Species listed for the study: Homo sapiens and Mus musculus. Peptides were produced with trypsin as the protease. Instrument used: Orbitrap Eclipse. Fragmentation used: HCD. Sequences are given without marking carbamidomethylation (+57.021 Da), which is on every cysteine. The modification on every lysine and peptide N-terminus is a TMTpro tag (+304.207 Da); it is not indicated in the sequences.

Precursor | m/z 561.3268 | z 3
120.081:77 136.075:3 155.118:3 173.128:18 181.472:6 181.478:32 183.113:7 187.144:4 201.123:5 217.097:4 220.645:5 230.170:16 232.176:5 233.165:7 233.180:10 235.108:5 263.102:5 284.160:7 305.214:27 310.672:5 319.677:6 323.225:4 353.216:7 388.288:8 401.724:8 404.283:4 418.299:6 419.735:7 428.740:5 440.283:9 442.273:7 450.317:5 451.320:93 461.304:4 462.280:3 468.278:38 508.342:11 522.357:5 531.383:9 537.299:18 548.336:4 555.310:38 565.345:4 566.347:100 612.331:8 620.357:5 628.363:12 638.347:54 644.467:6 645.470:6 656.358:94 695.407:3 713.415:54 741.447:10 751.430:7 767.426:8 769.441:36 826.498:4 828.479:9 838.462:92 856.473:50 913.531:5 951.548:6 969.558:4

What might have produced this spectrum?
YSTLSLFDK
ID confidence: 99%

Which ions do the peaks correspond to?
120.081 = immonium F | 136.075 = immonium Y | 173.128 = internal-LS-CO | 183.113 = internal-LS-H2O | 201.123 = internal-LS | 235.108 = internal-FD-CO | 263.102 = internal-FD | 305.214 = intact tag | 440.283 = a1 | 451.320 = y1 | 468.278 = b1 | 537.299 = b2-H2O | 548.336 = y2-H2O | 555.310 = b2 | 566.347 = y2 | 628.363 = a3 | 638.347 = b3-H2O | 656.358 = b3 | 695.407 = y3-H2O | 713.415 = y3 | 741.447 = a4 | 751.430 = b4-H2O | 769.441 = b4 | 826.498 = y4 | 828.479 = a5 | 838.462 = b5-H2O | 856.473 = b5 | 913.531 = y5 | 951.548 = b6-H2O | 969.558 = b6

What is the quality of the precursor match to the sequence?
Error +0.1 ppm vs. calculated m/z 561.3267.

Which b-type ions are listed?
b1, b2, b3, b4, b5 and b6.

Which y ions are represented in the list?
y1, y2, y3, y4 and y5.

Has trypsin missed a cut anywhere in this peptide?
No missed cleavages.